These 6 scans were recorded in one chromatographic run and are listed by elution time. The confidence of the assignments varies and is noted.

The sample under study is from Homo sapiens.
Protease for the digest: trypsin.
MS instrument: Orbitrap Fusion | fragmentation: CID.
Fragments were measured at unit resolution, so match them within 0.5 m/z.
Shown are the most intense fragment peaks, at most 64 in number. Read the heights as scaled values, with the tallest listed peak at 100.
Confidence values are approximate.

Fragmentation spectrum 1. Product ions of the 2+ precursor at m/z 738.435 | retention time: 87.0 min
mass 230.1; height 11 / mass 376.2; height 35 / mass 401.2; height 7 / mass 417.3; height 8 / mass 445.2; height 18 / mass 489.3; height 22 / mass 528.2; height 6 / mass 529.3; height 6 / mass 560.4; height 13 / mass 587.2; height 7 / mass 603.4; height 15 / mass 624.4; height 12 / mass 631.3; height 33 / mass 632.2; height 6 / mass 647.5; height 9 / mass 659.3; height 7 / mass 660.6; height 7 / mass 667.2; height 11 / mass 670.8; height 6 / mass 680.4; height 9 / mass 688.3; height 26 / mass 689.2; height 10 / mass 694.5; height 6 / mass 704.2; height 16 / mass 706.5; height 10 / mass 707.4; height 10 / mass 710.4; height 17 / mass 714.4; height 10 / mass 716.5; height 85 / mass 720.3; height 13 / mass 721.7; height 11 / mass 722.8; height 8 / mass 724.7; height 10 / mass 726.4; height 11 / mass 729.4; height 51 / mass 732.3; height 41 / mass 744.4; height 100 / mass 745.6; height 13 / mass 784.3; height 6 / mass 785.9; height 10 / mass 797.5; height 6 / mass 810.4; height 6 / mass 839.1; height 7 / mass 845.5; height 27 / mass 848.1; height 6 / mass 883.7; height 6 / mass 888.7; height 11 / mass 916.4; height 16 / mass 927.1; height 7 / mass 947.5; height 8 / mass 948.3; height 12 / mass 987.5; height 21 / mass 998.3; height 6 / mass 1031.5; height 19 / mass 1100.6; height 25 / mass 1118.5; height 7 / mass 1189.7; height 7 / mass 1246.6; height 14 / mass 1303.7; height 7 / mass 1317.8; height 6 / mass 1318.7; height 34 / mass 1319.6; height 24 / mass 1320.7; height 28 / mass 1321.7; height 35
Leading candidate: (+229.16)-GGTWTPSALK(+229.16)
Certainty: 0.99
Mods: a TMT 6/10/11-plex tag on the N-terminus and a TMT 6/10/11-plex tag on K10
Protein match: Collagen alpha-2(VI) chain (COL6A2, P12110)
Position in protein: 699-708
Cleavage: one end was not made by the enzyme
Stretches of unproven order: G2-T3
Explained peaks:
- y(1), 376.2
- y(2), 489.3
- y(3), 560.4
- y(4), 647.5
- y(5), 744.4
- y(6), 845.5
- y(7), 1031.5
- y(9), 1189.7
- b(3), 445.2
- b(4), 631.3
- b(5), 732.3
- b(7), 916.4
- b(8), 987.5
- b(9), 1100.6
- y(5)-H2O, 726.4
- b(5)-H2O, 714.4
- a(3), 417.3
- a(4), 603.4
- prec-H2O^2, 729.4
- b(4) iso1, 632.2

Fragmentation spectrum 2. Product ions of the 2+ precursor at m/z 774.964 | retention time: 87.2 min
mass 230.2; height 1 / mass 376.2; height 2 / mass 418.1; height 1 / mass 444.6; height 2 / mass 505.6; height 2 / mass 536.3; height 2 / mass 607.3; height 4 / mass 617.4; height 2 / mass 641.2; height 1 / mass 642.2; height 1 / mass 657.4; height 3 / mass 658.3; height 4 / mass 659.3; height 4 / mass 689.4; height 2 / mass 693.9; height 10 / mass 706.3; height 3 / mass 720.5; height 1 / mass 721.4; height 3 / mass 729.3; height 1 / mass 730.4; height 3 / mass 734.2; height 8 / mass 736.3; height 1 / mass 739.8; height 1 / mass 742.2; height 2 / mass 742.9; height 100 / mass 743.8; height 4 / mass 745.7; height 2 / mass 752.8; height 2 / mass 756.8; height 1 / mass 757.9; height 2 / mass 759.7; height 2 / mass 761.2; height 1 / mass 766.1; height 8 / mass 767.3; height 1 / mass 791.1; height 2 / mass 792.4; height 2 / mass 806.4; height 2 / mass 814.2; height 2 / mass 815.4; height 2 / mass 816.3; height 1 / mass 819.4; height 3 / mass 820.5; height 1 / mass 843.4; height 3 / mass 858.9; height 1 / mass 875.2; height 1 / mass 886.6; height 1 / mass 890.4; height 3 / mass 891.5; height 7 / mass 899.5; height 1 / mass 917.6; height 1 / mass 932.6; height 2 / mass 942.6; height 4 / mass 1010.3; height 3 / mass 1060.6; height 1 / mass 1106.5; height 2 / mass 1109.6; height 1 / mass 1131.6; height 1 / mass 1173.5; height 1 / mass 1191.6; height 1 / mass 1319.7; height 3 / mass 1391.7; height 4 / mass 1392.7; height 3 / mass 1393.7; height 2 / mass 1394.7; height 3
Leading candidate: (+229.16)-STAQLLVAC(+57.02)K(+229.16)
Certainty: 0.90
Mods: a TMT 6/10/11-plex tag on the N-terminus, carbamidomethylation on C9 and a TMT 6/10/11-plex tag on K10
Cleavage: one end was not made by the enzyme
Stretches of unproven order: S1-Q4, C9-K10
Explained peaks:
- y(2), 536.3
- y(3), 607.3
- y(4), 706.3
- y(5), 819.4
- b(4), 617.4
- b(5), 730.4
- b(6), 843.4
- b(7), 942.6
- prec-H2O^2, 766.1
- y(5) iso1, 820.5

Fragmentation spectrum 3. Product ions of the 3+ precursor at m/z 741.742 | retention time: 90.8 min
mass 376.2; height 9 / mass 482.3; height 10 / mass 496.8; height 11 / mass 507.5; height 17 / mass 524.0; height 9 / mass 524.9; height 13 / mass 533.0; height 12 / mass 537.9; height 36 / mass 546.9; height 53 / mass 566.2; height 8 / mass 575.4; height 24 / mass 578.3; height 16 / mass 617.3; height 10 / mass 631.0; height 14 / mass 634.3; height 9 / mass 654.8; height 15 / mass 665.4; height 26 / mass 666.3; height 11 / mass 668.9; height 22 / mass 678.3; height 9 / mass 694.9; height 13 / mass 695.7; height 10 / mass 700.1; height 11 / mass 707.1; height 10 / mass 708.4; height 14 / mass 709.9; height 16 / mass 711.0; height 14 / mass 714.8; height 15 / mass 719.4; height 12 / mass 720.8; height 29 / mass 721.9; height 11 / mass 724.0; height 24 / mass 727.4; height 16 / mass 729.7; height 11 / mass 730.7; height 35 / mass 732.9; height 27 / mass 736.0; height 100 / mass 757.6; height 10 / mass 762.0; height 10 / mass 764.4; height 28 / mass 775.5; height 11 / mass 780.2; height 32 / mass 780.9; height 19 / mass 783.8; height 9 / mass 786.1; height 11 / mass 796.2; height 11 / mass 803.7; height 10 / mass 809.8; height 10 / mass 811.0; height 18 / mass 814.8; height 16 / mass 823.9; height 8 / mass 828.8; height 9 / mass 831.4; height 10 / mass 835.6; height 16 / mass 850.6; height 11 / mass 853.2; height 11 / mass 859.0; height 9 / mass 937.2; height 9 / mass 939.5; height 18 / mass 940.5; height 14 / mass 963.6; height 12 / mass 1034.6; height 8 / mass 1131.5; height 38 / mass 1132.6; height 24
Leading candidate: (+229.16)-C(+57.02)VVHIH(+15.99)TPAGAAVSAMK(+229.16)
Certainty: 0.40
Lower-ranked matches: (+229.16)-C(+57.02)VVH(+15.99)IHTPAGAAVSAMK(+229.16) (prob. 0.30)
Too few site-determining ions to place the modification firmly.
Explained peaks for the leading candidate:
- y(1), 376.2
- y(2), 507.5
- y(3), 578.3
- y(4), 665.4
- y(5), 764.4
- y(6), 835.6
- y(8), 963.6
- y(8)^2, 482.3
- y(9), 1034.6
- y(10), 1131.5
- y(10)^2, 566.2
- b(7)^2, 546.9
- b(9)^2, 631.0
- b(11)^2, 694.9
- b(12)^2, 730.7
- b(13)^2, 780.2
- b(15)^2 or y(15)-H2O^2, 859.0
- prec-H2O^3, 736.0
- y(4) iso1, 666.3
- y(10) iso1, 1132.6

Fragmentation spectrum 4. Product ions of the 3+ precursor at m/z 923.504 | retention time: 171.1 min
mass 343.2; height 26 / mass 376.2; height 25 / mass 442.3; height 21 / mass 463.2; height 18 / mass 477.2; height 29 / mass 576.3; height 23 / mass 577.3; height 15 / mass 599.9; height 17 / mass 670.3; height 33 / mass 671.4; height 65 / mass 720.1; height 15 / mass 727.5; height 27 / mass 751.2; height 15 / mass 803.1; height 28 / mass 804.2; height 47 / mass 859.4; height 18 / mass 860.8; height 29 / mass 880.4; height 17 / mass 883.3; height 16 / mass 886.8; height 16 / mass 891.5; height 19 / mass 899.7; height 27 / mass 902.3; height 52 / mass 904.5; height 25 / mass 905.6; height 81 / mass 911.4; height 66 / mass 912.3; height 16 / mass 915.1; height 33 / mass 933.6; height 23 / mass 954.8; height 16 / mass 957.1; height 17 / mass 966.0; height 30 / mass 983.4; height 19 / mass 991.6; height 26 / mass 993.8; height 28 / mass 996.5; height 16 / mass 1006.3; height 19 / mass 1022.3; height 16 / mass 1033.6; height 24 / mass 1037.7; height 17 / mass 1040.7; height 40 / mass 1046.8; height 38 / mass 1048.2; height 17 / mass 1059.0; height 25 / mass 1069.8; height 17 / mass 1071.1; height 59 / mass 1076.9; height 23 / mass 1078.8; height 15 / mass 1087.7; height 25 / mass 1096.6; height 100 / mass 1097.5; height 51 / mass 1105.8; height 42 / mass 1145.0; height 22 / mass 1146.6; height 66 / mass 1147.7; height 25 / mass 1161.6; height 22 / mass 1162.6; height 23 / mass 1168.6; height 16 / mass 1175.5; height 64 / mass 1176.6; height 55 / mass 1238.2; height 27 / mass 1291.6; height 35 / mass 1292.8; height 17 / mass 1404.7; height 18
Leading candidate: (+229.16)-N(+0.98)QMQIASTLLNYGAETNIVTK(+229.16)
Certainty: 0.30
Lower-ranked matches: (+229.16)-NQMQIASTLLN(+0.98)YGAETNIVTK(+229.16) (prob. 0.20); (+229.16)-NQ(+0.98)MQIASTLLNYGAETNIVTK(+229.16) (prob. 0.15); (+229.16)-NQMQ(+0.98)IASTLLNYGAETNIVTK(+229.16) (prob. 0.15)
Too few site-determining ions to place the modification firmly.
Explained peaks for the leading candidate:
- y(1), 376.2
- y(2), 477.2
- y(6), 904.5
- y(7), 1033.6
- y(9), 1161.6
- y(11)^2, 720.1
- b(12)^2, 804.2
- b(16)^2, 983.4
- b(17)^2, 1040.7
- b(19)^2, 1146.6
- y(3) or a(3), 576.3
- y(8)-NH3 or b(8)-NH3, 1087.7

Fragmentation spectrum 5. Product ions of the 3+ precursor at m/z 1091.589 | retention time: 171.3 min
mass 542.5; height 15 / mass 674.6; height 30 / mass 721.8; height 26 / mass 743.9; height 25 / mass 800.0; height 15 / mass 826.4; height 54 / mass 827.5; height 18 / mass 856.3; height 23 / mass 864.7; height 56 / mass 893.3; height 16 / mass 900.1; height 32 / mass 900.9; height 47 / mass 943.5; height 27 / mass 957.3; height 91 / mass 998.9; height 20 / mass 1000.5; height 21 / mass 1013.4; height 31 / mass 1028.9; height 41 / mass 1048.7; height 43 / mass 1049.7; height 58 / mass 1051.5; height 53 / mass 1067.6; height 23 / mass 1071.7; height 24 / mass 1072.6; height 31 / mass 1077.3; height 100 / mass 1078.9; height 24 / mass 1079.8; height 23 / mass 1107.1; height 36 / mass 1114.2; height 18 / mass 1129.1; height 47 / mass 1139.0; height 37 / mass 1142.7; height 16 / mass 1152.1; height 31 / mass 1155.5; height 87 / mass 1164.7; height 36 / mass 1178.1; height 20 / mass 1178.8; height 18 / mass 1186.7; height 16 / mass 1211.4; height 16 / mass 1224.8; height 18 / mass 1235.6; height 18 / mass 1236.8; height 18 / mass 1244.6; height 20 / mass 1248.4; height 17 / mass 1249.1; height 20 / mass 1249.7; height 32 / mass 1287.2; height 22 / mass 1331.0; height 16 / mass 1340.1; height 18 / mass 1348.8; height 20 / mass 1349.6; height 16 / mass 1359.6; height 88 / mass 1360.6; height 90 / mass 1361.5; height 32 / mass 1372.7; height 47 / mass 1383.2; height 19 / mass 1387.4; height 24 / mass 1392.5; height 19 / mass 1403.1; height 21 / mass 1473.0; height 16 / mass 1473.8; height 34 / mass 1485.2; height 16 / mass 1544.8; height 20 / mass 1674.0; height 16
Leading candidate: (+229.16)-VVTPLSPPTN(+0.98)LHLEANPDTGVLTVSWER
Certainty: 0.60
Lower-ranked matches: (+229.16)-VVTPLSPPTNLHLEANPDTGVLTVSWER with an M+1 precursor (prob. 0.25)
Protein match: Fibronectin (FN1, P02751)
Position in protein: 1170-1197
Explained peaks for the leading candidate:
- y(12), 1359.6
- y(13), 1473.8
- y(14), 1544.8
- y(25)^2, 1372.7
- y(27)^2, 1473.0
- b(6), 826.4
- b(12)^2, 743.9
- b(15)^2, 900.9
- b(16)^2, 957.3
- b(19)^2, 1114.2
- b(20)^2, 1142.7
- b(22)^2, 1249.1
- b(24)^2, 1348.8
- b(25)^2, 1392.5
- b(26)^2, 1485.2
- y(11)-H2O, 1244.6
- y(19)-H2O^2, 1067.6
- b(25)-H2O^2, 1383.2
- b(6) iso1, 827.5
- y(12) iso1, 1360.6

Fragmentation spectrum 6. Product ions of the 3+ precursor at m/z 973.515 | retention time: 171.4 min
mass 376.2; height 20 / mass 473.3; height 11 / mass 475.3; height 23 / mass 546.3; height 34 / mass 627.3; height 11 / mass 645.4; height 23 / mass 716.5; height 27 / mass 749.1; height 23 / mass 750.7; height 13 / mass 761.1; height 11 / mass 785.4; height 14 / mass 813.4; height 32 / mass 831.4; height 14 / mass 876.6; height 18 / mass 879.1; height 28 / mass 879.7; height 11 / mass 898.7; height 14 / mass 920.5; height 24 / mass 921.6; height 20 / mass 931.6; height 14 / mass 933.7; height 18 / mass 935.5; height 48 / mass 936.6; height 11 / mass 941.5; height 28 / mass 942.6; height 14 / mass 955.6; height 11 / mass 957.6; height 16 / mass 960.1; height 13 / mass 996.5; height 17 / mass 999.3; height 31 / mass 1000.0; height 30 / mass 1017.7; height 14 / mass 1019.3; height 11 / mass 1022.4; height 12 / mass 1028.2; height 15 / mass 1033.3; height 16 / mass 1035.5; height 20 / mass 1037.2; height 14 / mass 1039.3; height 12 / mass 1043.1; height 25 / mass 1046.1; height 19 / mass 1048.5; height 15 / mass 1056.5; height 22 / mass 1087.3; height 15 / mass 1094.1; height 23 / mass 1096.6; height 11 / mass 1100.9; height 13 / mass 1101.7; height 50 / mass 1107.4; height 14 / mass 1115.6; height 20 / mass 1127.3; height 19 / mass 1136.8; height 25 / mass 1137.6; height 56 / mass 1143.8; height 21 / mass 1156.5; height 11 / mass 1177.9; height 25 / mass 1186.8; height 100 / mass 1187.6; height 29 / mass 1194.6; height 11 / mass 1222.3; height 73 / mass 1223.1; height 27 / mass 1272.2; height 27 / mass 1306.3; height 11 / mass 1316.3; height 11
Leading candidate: (+229.16)-VVGIHMQGLGC(+57.02)DEMLQ(+0.98)GFAVAVK(+229.16)
Certainty: 0.45
Lower-ranked matches: (+229.16)-VVGIHMQ(+0.98)GLGC(+57.02)DEMLQGFAVAVK(+229.16) (prob. 0.30); (+229.16)-VVGIHMQGLGC(+57.02)DEMLQGFAVAVK(+229.16) with an M+1 precursor (prob. 0.15)
Protein match: Glutathione reductase, mitochondrial (GSR, P00390)
Position in protein: 474-496
Explained peaks for the leading candidate:
- y(1), 376.2
- y(2), 475.3
- y(3), 546.3
- y(4), 645.4
- y(5), 716.5
- y(7), 920.5
- b(12)^2, 749.1
- b(13)^2, 813.4
- b(14)^2, 879.1
- b(15)^2, 935.5
- b(16)^2, 1000.0
- b(18)^2, 1101.7
- b(19)^2, 1137.6
- b(20)^2, 1186.8
- b(21)^2, 1222.3
- b(22)^2, 1272.2